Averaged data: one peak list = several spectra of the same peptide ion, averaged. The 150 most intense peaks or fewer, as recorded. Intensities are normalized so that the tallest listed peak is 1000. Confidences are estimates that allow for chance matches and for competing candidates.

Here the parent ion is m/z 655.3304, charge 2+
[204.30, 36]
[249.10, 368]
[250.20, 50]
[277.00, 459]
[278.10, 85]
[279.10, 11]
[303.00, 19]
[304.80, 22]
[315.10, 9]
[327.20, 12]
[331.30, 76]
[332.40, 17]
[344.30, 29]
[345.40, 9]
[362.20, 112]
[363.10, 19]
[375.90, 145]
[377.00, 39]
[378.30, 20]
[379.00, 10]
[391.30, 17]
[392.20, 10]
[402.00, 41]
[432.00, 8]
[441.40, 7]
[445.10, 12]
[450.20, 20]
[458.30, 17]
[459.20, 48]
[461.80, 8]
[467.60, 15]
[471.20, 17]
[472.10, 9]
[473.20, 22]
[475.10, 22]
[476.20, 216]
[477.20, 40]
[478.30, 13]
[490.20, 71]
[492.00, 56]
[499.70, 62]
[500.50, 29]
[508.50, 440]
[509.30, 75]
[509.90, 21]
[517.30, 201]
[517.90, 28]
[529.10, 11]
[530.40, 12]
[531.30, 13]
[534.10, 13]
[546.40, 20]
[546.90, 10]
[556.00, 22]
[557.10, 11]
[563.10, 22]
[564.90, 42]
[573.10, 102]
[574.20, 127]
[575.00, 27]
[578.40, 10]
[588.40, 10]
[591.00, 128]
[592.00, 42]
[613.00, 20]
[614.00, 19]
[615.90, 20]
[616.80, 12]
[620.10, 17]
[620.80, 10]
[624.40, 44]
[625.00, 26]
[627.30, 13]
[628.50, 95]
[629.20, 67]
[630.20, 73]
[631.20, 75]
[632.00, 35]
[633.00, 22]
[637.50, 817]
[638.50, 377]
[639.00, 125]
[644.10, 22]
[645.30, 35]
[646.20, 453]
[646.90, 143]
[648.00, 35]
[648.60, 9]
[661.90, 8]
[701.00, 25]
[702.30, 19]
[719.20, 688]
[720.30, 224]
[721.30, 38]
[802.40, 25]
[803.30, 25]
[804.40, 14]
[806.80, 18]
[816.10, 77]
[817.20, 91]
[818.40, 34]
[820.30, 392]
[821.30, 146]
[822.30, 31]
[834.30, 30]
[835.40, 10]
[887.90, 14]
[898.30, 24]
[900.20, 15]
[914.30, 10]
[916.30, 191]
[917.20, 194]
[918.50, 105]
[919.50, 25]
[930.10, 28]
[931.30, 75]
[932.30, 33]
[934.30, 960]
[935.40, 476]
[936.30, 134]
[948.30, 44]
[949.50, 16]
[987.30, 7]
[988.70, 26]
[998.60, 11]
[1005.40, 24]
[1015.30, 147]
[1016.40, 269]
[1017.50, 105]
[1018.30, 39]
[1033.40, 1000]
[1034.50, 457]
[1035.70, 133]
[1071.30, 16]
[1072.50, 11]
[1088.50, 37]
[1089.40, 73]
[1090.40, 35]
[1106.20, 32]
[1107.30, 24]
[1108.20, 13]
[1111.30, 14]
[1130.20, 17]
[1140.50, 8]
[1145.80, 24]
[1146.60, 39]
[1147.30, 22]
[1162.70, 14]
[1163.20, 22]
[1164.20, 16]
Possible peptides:
1. YLVNTGWNGTGK: very high, 99%
PTMs: none
Formula: C59H88N16O18
Explained intensity: 61%
Bonds covered: 7 of 11
Protein match: Phosphoenolpyruvate carboxykinase (ATP) (pckA, P22259)
Residues: 437-448
Species: Escherichia coli
Residues whose order the peaks leave open: Y1-L2, G6-W7, T10-K12
Assignments: a2 (249.10) | b2 (277.00) | y4 (362.20) | y4 iso1 (363.10) | b4-NH3 (473.20) | y5 (476.20) | y5 iso1 (477.20) | b4 (490.20) | y10^2+ (517.30) | a5 (563.10) | b5-H2O (573.10) | b5-NH3 (574.20) | b6-H2O (630.20) | b6-NH3 (631.20) | y6-H2O (644.10) | parent-H2O^2+ (646.20) | y7 (719.20) | y7 iso1 (720.30) | b7-NH3 (817.20) | y8 (820.30) | y8 iso1 (821.30) | b7 (834.30) | b7 iso1 (835.40) | y9-H2O (916.30) | y9-NH3 (917.20) | b8-NH3 (931.30) | b8-NH3 iso1 (932.30) | y9 (934.30) | y9 iso1 (935.40) | b8 (948.30) | b9 (1005.40) | y10-H2O (1015.30) | y10-NH3 (1016.40) | y10-NH3 iso1 (1017.50) | y10 (1033.40) | y10 iso1 (1034.50) | b10-NH3 (1089.40) | b10-NH3 iso1 (1090.40)

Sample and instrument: The biological material was derived from Escherichia coli. Ion dissociation was performed by CID. The fragment scans are low resolution (about ±0.5 m/z).